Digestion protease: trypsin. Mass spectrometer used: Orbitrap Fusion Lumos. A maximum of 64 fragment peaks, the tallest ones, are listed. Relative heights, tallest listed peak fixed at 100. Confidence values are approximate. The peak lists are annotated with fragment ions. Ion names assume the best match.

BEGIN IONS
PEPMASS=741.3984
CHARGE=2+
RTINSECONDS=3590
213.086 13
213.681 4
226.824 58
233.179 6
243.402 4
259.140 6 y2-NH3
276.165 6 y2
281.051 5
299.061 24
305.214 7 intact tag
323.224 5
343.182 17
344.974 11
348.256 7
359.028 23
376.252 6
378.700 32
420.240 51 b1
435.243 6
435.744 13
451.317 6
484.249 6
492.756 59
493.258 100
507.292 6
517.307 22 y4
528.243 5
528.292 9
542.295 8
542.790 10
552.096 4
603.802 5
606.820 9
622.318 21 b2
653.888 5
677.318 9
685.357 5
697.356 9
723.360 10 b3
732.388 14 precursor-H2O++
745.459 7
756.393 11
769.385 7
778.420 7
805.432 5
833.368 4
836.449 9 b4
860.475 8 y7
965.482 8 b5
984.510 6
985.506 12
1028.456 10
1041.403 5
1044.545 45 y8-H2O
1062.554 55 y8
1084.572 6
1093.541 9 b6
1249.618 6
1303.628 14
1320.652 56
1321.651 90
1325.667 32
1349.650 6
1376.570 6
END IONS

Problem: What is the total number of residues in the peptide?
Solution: 9 residues.

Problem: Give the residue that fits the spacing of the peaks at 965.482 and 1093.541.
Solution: Between the peaks lies a gap of 128.059, matching glutamine (Q), for which the residue mass is 128.059.

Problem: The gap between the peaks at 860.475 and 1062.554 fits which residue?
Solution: The observed gap, 202.079, agrees with the residue mass of tryptophan (W) with oxidation, 202.074.

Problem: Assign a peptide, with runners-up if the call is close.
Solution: [TMTpro]-DW[Oxidation]TIEQITR
Est. probability: 0.90

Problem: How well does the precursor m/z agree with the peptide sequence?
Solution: Against the calculated m/z of 741.3996, the error is -1.6 ppm.

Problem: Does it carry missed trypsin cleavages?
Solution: No missed sites.